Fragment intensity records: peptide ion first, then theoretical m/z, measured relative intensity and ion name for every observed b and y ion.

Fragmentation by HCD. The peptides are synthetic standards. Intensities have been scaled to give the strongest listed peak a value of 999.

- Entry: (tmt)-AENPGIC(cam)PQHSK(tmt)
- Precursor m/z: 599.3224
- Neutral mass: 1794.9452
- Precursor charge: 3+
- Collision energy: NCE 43
300.69; 110 y3^2+
301.21; 130 b1
376.28; 280 y1
413.24; 40 y5^2+
430.25; 310 b2
463.31; 729 y2
544.29; 999 b3
600.37; 380 y3
641.35; 100 b4
667.33; 20 b10^2+
698.37; 819 b5
728.43; 40 y4
811.45; 210 b6
825.48; 170 y5
971.48; 60 b7
985.51; 30 y6

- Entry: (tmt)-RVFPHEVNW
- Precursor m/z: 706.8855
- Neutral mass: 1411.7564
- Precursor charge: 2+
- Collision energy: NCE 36
205.10; 30 y1
319.14; 30 y2
365.23; 100 b4^2+
386.27; 100 b1
433.76; 529 b5^2+
485.34; 40 b2
498.28; 999 b6^2+
547.82; 190 b7^2+
604.84; 190 b8^2+
632.41; 120 b3
729.46; 90 b4
866.52; 90 b5
995.56; 150 b6

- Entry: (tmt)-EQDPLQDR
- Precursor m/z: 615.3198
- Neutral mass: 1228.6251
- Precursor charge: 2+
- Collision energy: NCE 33
175.12; 260 y1
290.15; 20 y2
359.21; 60 b1
487.27; 30 b2
602.30; 999 b3
628.34; 939 y5
699.35; 20 b4
812.44; 40 b5
871.43; 10 y7
940.49; 10 b6
1055.52; 60 b7

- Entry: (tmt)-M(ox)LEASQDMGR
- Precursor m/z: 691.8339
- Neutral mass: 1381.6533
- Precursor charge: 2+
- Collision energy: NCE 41
175.12; 350 y1
232.14; 60 y2
363.18; 999 y3
377.21; 70 b1
478.21; 70 y4
490.29; 20 b2
606.27; 40 y5
619.33; 50 b3
690.37; 40 b4
693.30; 70 y6
764.34; 220 y7
893.38; 120 y8
1006.46; 150 y9
1020.49; 20 b7